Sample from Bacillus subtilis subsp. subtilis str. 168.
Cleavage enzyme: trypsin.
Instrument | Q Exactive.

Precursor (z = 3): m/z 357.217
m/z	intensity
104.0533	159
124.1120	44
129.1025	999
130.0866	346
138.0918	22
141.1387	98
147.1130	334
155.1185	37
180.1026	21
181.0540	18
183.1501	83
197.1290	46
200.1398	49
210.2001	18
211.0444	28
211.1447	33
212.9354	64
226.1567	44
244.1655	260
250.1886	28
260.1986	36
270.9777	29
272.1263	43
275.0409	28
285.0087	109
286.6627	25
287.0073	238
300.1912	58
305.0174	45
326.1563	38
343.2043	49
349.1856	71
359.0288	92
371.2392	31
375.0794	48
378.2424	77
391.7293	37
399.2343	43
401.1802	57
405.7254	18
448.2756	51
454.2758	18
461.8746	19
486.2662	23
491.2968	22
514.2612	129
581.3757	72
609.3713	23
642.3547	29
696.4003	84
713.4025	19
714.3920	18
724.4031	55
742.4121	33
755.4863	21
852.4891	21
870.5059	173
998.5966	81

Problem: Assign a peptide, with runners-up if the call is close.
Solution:
#1 AKDERIPLK	0.99

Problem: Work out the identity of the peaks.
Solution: y1 at 147.1130, y2 at 260.1986, y6 at 755.4863, y6 2+ at 378.2424, y7 at 870.5059, y8 at 998.5966, b2 at 200.1398, b6 at 713.4025, b7 2+ at 405.7254, y1-H2O at 129.1025, y1-NH3 at 130.0866, y7-H2O at 852.4891, y8-NH3 2+ at 491.2968, internal-ERI at 399.2343, internal-DER at 401.1802, internal-DERI at 514.2612

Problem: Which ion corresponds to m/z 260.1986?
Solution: At m/z 260.1986: y2, corresponding to the last 2 residues (LK), charge 1+.

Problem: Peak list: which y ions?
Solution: y1, y2, y6, y7 and y8.